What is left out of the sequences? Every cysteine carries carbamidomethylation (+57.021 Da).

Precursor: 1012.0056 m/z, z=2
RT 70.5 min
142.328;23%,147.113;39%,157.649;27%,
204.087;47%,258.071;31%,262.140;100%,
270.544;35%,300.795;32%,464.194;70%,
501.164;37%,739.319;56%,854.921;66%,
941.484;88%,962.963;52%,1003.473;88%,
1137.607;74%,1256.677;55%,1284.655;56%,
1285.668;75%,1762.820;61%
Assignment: VSEGPRPFAPVFFQSDDK
Confidence in the match: 0.90
PTMs: none
Error: +5.9 ppm
Protein: Microtubule-associated protein 2 (Map2, P20357)
Protein positions: 332-349
Organism: Mus musculus
Measured neutral mass: 2021.997 Da
Stretches of unproven order: V1-A9, P10-V11, F13-Q14, S15-D16
Assigned peaks: y1 (147.11), y2 (262.14), y4 (464.19), y6 (739.32), b9 (941.48), b11 (1137.61)

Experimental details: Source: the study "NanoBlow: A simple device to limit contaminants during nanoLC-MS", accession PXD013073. The sample is from Mus musculus. Whole mouse brain lysed in SDC, reduced/alkylated, trypsin digested, HLB-SPE cleanup; Easy-nLC 1000 with 7 cm C18-AQ column, 12 or 120 min gradients, Q Exactive positive mode, top-15 DDA HCD. The sample: material: brain tryptic digest; dose: 100 ng peptide injected. Proteins were digested with trypsin. The instrument in this experiment was Q Exactive; ions were fragmented by HCD.